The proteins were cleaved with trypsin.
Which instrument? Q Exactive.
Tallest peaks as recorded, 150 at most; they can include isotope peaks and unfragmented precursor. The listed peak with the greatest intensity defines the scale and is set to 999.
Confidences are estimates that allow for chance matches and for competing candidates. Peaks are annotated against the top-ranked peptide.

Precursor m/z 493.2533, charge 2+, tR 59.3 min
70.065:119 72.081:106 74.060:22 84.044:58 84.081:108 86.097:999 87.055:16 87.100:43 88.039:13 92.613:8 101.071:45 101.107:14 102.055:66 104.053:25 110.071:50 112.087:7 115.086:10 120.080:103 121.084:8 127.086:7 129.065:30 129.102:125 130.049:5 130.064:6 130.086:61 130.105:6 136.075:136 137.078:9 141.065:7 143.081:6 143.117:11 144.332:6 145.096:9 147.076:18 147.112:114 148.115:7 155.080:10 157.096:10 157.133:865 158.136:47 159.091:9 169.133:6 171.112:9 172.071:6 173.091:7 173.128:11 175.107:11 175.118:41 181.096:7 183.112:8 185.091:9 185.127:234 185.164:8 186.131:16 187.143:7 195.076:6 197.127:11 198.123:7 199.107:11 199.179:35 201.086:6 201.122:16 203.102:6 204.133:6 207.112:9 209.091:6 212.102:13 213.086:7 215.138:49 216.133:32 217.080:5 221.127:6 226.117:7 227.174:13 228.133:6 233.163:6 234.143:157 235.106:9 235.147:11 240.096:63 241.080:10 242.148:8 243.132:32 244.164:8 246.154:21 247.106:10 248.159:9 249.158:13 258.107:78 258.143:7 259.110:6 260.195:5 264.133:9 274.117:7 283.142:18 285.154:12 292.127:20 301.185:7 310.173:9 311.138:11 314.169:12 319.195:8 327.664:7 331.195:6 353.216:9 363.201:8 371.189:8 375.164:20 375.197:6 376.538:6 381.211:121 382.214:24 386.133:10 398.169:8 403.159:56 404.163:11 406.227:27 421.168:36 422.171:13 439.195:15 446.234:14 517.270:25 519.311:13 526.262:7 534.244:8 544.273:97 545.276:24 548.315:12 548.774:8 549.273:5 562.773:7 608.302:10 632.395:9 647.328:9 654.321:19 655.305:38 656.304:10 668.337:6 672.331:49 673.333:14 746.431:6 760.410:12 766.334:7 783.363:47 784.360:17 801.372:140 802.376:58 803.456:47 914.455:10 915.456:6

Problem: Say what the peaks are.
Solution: 147.112 is y1 +K, 234.143 is y2 +S, 381.211 is y3 +F, 544.273 is y4 +Y, 672.331 is y5 +Q, 801.372 is y6 +E, 914.455 is y7 +L, 185.127 is b2 +AL, 314.169 is b3 +E, 129.102 is y1-H2O, 130.086 is y1-NH3, 216.133 is y2-H2O, 363.201 is y3-H2O, 526.262 is y4-H2O, 654.321 is y5-H2O, 655.305 is y5-NH3, 327.664 is y5-H2O++, 783.363 is y6-H2O, 157.133 is a2, 207.112 is FS-CO internal, 215.138 is LE-CO internal, 235.106 is FS internal, 240.096 is EQ-H2O internal, 243.132 is LE internal, 258.107 is EQ internal, 264.133 is QY-CO internal, 283.142 is YF-CO internal, 292.127 is QY internal, 311.138 is YF internal, 371.189 is LEQ internal, 398.169 is YFS internal, 403.159 is EQY-H2O internal, 421.168 is EQY internal, 439.195 is QYF internal, 84.044 is Imm-E-H2O, 84.081 is Imm-K-NH3, 86.097 is Imm-L/I, 101.071 is Imm-Q, 101.107 is Imm-K, 102.055 is Imm-E, 120.080 is Imm-F, 136.075 is Imm-Y, 87.100 is Imm-L/I isotope, 121.084 is Imm-F isotope, 137.078 is Imm-Y isotope, 148.115 is y1 isotope, 158.136 is a2 isotope, 186.131 is b2 isotope, 235.147 is y2 isotope, 259.110 is EQ internal isotope, 382.214 is y3 isotope, 404.163 is EQY-H2O internal isotope, 422.171 is EQY internal isotope, 545.276 is y4 isotope, 656.304 is y5-NH3 isotope, 673.333 is y5 isotope, 784.360 is y6-H2O isotope, 802.376 is y6 isotope, 915.456 is y7 isotope

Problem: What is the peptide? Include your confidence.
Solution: ALEQYFSK (prob. 0.99)

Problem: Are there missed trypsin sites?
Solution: No, none.

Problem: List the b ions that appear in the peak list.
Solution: b2 and b3.